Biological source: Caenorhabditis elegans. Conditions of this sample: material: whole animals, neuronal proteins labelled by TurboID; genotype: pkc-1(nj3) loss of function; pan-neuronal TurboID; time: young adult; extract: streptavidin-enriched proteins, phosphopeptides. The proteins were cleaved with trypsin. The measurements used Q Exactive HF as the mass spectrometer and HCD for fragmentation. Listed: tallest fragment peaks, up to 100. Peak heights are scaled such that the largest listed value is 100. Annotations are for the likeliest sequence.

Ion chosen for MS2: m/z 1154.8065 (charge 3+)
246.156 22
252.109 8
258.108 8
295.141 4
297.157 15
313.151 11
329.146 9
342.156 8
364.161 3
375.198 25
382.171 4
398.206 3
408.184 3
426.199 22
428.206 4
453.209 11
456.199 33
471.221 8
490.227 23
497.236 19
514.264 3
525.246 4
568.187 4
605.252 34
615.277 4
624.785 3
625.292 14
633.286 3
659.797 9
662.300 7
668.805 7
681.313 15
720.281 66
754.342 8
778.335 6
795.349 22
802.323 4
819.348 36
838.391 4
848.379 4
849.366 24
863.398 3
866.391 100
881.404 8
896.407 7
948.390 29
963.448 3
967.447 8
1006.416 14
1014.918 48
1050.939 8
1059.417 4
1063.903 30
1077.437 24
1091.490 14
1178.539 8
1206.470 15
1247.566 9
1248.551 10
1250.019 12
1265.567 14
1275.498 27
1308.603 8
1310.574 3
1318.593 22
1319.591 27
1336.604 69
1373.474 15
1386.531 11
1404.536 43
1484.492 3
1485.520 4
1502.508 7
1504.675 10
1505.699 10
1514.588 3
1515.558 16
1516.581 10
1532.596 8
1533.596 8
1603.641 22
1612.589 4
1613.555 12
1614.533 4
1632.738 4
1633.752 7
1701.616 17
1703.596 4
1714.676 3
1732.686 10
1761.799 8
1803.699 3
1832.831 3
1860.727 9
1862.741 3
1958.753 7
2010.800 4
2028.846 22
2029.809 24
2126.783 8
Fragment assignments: 866.391 is b8, 1336.604 is b13, 720.281 is y6, 1014.918 is y19-H3PO4 2+, 1404.536 is y12-H3PO4, 819.348 is y7, 605.252 is y5, 456.199 is b4, 1063.903 is y19 2+, 948.390 is y8, 1319.591 is b13-NH3, 1275.498 is y11-H3PO4, 375.198 is y3, 849.366 is b8-NH3, 1077.437 is y9, 490.227 is y4, 1603.641 is y14-H3PO4, 2028.846 is y19-H3PO4, 795.349 is b7, 246.156 is y2, 1318.593 is b13-H2O, 426.199 is internal PAGAE, 497.236 is internal PAGAEA, 1701.616 is y14, 297.157 is internal APQ, 1373.474 is y11, 681.313 is b6, 1206.470 is y10, 1091.490 is b10, 1265.567 is b12, 1613.555 is y13-NH3, 1250.019 is y24-H3PO4 2+, 313.151 is internal PQS, 1504.675 is b15, 1248.551 is b12-NH3, 1732.686 is y15-H3PO4, 1860.727 is y17-H3PO4, 329.146 is internal EAQ, 659.797 is b13-H2O 2+, 1247.566 is b12-H2O, 1533.596 is y13-H3PO4 13C, 1308.603 is a13, 1761.799 is b18, 881.404 is b18 2+, 471.221 is internal PQSSA, 2126.783 is y19, 252.109 is internal HN, 1178.539 is b11, 1532.596 is y13-H3PO4, 342.156 is b3, 258.108 is internal QE, 1502.508 is y12, 668.805 is b13 2+, 1633.752 is b17 13C, 778.335 is b7-NH3, 1059.417 is y9-H2O, 428.206 is a4, 838.391 is a8, 848.379 is b8-H2O, 1632.738 is b17, 802.323 is y7-NH3, 295.141 is internal PQS-H2O, 633.286 is b12 2+, 1832.831 is b19, 963.448 is b9, 1484.492 is y12-H2O, 1803.699 is y16-H3PO4
First choice: FGHNPQNAPQSSAPAGAEAQES[+79.9663]EEEVDDDEAR
Certainty: 99%
PTMs: phosphorylation on S22 | Molecular formula: C137H205N42O62P | Precursor error: +1.7 ppm | Explained intensity: 84% | Bonds covered: 25 of 31 | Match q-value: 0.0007 | Protein's organism: Caenorhabditis elegans | Stretches of unproven order: F1-H3, P5-Q6, P14-A15, G16-A17, A31-R32